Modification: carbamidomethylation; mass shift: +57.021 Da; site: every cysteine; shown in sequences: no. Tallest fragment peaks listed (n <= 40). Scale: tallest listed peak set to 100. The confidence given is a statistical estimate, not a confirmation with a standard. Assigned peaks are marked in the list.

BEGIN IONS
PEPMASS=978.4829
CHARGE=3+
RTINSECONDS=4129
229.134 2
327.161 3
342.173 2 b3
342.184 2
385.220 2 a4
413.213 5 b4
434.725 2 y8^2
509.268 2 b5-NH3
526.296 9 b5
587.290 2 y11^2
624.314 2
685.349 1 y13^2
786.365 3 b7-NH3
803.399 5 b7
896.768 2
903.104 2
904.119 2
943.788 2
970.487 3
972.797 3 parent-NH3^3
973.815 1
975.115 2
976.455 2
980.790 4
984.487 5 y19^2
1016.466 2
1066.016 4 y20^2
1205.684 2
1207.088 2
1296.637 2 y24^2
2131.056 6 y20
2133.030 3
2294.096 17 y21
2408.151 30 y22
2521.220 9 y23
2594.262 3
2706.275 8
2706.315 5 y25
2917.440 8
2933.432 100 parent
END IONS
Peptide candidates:
  NINAINYYNANLDAPVGTFGGPDNRPR: good
Chemical formula: C128H193N39O41 | Mass error: +1.8 ppm | Intensity explained: 79% | Protein: TonB-dependent transporter Oar-like beta-barrel domain-containing protein (Fjoh_3841, A5FD66) | Protein positions: 764-790 | Organism: Flavobacterium johnsoniae

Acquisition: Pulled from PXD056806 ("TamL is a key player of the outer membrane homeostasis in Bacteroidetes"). The sample analysed here came from Flavobacterium johnsoniae. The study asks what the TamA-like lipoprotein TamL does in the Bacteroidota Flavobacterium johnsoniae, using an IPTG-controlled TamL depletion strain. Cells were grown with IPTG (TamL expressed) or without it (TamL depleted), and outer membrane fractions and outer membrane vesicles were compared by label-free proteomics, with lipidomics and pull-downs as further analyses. Conditions of this sample: medium: CYE medium. For digestion, trypsin was used. Analysis was carried out on timsTOF Pro.